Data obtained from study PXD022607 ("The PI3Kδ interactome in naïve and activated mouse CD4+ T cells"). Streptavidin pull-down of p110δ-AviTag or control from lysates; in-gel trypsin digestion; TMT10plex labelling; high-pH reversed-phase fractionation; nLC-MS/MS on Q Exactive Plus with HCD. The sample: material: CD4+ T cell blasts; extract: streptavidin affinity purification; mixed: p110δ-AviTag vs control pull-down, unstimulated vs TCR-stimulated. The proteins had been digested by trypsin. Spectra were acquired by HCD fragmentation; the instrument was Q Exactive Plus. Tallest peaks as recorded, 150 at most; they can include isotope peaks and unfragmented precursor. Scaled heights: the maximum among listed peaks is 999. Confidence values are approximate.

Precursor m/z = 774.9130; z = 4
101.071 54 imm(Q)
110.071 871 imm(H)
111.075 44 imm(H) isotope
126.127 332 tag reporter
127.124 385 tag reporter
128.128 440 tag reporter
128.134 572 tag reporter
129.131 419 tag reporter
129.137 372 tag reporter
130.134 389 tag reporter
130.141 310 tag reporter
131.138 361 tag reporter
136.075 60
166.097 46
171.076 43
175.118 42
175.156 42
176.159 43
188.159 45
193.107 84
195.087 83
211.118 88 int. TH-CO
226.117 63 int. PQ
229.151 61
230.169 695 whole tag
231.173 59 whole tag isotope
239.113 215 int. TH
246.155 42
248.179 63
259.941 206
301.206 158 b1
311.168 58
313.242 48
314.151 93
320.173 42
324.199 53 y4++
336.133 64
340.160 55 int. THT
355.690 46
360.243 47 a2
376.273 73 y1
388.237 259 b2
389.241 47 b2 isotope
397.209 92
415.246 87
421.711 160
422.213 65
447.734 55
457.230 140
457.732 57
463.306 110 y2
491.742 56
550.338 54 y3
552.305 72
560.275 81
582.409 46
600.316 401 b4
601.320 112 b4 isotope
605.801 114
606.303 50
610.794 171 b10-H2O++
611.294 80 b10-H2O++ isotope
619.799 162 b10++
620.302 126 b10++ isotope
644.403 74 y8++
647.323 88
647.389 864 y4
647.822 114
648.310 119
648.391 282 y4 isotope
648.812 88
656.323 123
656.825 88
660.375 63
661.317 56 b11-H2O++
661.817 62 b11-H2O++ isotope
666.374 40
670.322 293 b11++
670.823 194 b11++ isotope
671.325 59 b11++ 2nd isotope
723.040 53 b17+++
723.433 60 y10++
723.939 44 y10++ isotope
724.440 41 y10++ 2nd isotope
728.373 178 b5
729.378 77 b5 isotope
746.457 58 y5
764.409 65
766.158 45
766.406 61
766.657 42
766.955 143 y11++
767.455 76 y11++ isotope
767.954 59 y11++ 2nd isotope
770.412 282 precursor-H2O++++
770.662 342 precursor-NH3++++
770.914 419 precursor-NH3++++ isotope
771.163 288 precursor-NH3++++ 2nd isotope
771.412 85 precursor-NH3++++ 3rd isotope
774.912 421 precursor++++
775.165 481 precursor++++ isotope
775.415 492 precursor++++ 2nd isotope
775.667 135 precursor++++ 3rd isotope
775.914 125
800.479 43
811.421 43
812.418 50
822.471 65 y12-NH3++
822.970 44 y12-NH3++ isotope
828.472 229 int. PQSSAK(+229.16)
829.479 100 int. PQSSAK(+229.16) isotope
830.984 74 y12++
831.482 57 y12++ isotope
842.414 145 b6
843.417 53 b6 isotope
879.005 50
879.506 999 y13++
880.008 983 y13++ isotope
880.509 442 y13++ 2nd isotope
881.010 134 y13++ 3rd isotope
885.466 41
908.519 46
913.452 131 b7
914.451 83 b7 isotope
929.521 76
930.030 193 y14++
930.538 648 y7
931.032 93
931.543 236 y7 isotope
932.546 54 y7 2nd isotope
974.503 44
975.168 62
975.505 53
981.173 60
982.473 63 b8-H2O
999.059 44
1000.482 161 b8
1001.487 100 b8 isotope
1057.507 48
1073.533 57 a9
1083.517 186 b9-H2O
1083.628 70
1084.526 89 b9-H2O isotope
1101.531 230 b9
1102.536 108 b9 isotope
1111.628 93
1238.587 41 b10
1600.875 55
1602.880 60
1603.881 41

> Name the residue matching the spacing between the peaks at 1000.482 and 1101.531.
Gap 101.049: threonine (T), residue mass 101.048.

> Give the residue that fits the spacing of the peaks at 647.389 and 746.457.
gap=99.068; residue=valine (V); residue mass=99.068

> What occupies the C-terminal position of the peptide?
Lysine, K.

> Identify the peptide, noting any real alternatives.
(+229.16)-ASPDQNASTHTPQSSAK(+229.16)PSVPSSK(+229.16)
Certainty: 0.99

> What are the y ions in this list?
y1, y2, y3, y4, y5, y7, y8, y10, y11, y12, y13 and y14.